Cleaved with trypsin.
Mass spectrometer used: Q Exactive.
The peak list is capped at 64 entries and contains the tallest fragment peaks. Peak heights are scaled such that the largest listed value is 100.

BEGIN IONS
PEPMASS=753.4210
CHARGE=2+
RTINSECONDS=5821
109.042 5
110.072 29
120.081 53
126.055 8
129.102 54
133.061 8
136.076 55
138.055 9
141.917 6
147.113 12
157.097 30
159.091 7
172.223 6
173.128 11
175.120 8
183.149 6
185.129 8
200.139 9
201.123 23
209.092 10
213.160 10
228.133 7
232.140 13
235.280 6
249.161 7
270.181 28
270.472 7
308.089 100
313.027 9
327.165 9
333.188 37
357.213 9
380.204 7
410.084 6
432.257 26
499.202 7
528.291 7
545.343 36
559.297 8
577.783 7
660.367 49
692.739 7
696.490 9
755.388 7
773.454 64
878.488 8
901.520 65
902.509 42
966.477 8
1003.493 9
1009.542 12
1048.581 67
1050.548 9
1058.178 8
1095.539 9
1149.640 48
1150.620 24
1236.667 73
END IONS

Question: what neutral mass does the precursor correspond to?
1504.827 Da, from (m/z − 1.00728) × 2.

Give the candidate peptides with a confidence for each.
GVLSTFQLDLVTGR
Confidence in the match: 99%

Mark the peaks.
Imm-F = 120.081, a2 = 129.102, b2 = 157.097, int(LS-CO) = 173.128, y1 = 175.120, int(LS) = 201.123, int(VL) = 213.160, y2 = 232.140, b3 = 270.181, y3 = 333.188, b4 = 357.213, y4 = 432.257, y5 = 545.343, y6 = 660.367, y7 = 773.454, y8 = 901.520, y9 = 1048.581, y10 = 1149.640, y11 = 1236.667

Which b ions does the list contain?
b2, b3 and b4.

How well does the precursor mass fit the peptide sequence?
Calculation gives m/z 753.4197, hence an error of +1.7 ppm.

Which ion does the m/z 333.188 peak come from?
mz=333.188; ion=y3; description=the last 3 residues (TGR), charge 1+

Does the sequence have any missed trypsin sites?
Missed sites: 0.